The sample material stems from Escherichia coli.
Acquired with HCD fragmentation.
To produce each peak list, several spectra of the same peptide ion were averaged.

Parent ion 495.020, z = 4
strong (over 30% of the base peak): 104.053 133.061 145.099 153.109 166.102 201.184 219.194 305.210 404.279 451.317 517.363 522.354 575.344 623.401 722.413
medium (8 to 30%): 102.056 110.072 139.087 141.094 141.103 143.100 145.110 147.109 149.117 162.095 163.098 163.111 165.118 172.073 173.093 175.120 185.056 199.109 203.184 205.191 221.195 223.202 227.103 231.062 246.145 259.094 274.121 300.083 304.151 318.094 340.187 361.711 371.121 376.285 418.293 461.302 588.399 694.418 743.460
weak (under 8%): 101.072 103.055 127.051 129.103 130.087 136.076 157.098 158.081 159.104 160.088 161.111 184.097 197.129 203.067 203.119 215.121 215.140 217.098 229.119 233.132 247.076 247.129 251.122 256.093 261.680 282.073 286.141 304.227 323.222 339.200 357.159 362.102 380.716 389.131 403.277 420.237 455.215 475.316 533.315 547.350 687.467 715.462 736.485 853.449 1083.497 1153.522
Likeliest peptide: (itraq8)-VGNFMDDSAITAK(itraq8)
Confidence: firm
PTMs: an iTRAQ 8-plex tag on the N-terminus and an iTRAQ 8-plex tag on K13
Assigned peaks: {"104.053": "imm(M)", "261.680": "y2++", "300.083": "int(DDS-H2O)", "305.210": "whole tag", "318.094": "int(DDS)", "362.102": "int(MDD)", "376.285": "a1", "389.131": "int(DDSA)", "404.279": "b1", "451.317": "y1", "461.302": "b2", "522.354": "y2", "547.350": "a3", "575.344": "b3", "623.401": "y3", "694.418": "a4", "722.413": "b4", "736.485": "y4", "853.449": "b5", "1083.497": "b7"}